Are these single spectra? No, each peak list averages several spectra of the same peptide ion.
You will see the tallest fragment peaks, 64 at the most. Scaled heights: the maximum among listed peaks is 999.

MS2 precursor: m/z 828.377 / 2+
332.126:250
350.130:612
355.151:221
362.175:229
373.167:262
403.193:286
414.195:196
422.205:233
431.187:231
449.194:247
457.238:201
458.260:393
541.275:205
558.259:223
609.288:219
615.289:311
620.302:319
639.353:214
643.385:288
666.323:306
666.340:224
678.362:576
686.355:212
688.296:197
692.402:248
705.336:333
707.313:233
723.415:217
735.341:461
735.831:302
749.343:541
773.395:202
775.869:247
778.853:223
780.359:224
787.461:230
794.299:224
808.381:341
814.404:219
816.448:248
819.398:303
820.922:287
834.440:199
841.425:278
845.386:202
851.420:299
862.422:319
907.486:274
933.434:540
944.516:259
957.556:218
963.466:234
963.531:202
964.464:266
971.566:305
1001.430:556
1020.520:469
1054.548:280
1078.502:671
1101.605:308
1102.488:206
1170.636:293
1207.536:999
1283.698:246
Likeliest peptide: EGYVEDTLEYFYK - almost certain, 99%
Modified residues: none | Calculated monoisotopic mass: 1654.7403 Da | Intensity explained: 30% | Cleavages seen: 9 of 12 | Order not fixed by the main ion series: E1-G2, F11-K13
Fragment annotation:
350.130	b3
431.187	b4-H2O
449.194	b4
457.238	y3
620.302	y4
735.341	y11++
735.831	y11++ isotope
749.343	y5
794.299	b7
845.386	y6-NH3
862.422	y6
963.466	y7
964.464	y7 isotope
1078.502	y8
1207.536	y9

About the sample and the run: The sample was taken from Zea mays. Precursor fragmentation: CID.